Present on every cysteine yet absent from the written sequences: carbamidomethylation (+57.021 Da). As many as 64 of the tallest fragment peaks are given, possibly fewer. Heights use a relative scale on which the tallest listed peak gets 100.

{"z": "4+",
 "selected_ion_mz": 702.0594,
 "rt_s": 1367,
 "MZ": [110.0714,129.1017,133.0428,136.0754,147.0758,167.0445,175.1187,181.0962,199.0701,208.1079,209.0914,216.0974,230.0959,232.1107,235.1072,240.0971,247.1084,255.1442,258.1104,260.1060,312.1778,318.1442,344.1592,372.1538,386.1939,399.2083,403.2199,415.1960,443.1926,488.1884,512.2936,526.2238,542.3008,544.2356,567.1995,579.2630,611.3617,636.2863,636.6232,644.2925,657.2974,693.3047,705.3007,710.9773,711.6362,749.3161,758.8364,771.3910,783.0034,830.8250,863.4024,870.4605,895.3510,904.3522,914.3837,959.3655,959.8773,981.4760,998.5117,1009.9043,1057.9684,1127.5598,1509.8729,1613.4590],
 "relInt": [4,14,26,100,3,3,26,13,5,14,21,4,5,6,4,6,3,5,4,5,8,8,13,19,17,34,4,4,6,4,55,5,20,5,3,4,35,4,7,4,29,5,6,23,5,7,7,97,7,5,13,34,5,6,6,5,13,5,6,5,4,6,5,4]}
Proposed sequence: QPYATNPCKDNN(deam)GGCEQVCVLSHR, high, 95%
Modified residues: deamidation on N12
Explained intensity: 77%
Bonds covered: 13 of 23
Source protein: Low-density lipoprotein receptor-related protein 2 (LRP2, P98164)
Location: 656-679
Precursor neutral mass: 2804.208 Da
Labelled peaks:
110.0714 → Imm-H
133.0428 → Imm-C(cam)
136.0754 → Imm-Y
175.1187 → y1+
208.1079 → b2-H2O+
209.0914 → b2-NH3+
216.0974 → internal TN
232.1107 → internal VC-CO
235.1072 → internal YA
240.0971 → internal EQ-H2O
258.1104 → internal EQ
260.1060 → internal VC
312.1778 → y2+
372.1538 → b3-NH3+
386.1939 → y6++
399.2083 → y3+
443.1926 → b4-NH3+
512.2936 → y4+
544.2356 → y14+++
611.3617 → y5+
644.2925 → y10++
657.2974 → b6-H2O+
710.9773 → y18+++
758.8364 → y13++
771.3910 → y6+
830.8250 → b15-H2O++
870.4605 → y7+
895.3510 → b16-H2O++
904.3522 → b16++
914.3837 → b8-H2O+
959.3655 → b17-H2O++
959.8773 → b17-NH3++
998.5117 → y8+
1127.5598 → y9+

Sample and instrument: Sample origin: Homo sapiens. Sample details: material: urine; clinical group: healthy; extract: protein fraction (ultrafiltration retentate, digested); fraction: fraction 6; method: LC-MS/MS, Q Exactive. Dissociation method: HCD.